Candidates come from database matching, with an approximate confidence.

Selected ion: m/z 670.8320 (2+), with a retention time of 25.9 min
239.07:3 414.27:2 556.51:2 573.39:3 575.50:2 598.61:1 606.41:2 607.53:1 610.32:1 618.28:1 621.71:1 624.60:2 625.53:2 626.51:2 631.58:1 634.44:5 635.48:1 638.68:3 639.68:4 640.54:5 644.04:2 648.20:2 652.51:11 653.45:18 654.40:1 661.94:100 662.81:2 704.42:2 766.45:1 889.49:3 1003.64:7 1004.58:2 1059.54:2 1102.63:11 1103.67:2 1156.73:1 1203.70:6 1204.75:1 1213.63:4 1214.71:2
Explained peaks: 239.07: b2; 661.94: prec-H2O^2; 766.45: b7; 889.49: y7; 1003.64: y8; 1004.58: y8 M+1; 1102.63: y9; 1103.67: y9 M+1; 1203.70: y10; 1204.75: y10 M+1
Possible sequences: {"HTVNGQENLYR[Label:13C(6)15N(4)]": "very strong, 99%"}
PTMs: a heavy SILAC label on R11; Mass error: -1.0 ppm; Intensity explained: 61%; Bonds covered: 5 of 10; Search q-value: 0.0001; Source protein: Elastin-binding protein EbpS (ebpS, A6QH29); Location: 439-449; Neutral mass: 1339.649 Da; Residues whose order the peaks leave open: G5-E7, N8-R11

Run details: The sample analysed here came from Staphylococcus aureus subsp. aureus str. Newman. The peptides result from digestion with trypsin. Frag. method: CID. Low-resolution MS/MS; allow 0.5 m/z on fragment masses.